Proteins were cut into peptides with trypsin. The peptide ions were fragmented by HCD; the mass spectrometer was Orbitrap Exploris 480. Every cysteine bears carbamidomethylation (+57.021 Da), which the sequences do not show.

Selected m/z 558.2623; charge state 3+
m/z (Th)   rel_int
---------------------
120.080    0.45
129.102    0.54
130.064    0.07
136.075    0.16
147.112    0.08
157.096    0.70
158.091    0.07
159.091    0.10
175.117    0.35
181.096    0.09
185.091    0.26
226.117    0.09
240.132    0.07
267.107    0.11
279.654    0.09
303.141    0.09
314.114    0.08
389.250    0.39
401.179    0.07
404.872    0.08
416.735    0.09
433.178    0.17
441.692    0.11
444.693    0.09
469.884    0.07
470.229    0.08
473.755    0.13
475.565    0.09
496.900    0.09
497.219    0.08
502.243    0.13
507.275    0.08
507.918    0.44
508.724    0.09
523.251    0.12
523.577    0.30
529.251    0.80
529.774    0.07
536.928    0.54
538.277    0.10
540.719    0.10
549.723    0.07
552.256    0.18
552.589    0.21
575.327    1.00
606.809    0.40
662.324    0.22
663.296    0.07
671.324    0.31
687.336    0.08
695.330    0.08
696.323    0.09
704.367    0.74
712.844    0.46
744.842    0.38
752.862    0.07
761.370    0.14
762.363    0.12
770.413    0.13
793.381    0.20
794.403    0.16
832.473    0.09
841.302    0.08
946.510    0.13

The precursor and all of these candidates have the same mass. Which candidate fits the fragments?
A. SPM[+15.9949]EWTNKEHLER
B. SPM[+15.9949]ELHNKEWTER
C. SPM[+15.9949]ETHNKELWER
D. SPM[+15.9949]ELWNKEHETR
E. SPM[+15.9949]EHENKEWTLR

E fits best. A count of matched b and y ions gives 6 for A, 6 for B, 6 for C, 6 for D and 16 for E.

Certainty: 0.99
Fragment annotation:
y4	575.327
y12^3+	529.251
y5	704.367
a2	157.096
precursor-CH4SO^3+	536.928
y11-CH4SO^2+	712.844
y9^2+	606.809
y3	389.250
y11^2+	744.842
y1	175.117
y10^2+	671.324
b2	185.091
y10-H2O^2+	662.324
precursor-NH3^3+	552.589
y12^2+	793.381
precursor-H2O^3+	552.256
y12-CH4SO^2+	761.370
y7	946.510
y7^2+	473.755
internal EH	267.107
W immonium	159.091
b9-H2O^2+	540.719
y8^2+	538.277
y6^2+	416.735
y4-NH3^2+	279.654
y6	832.473
y11^3+	496.900
y5-NH3	687.336
b7	841.302
b3-H2O	314.114
b9^2+	549.723
y1-NH3	158.091
y8-NH3^2+	529.774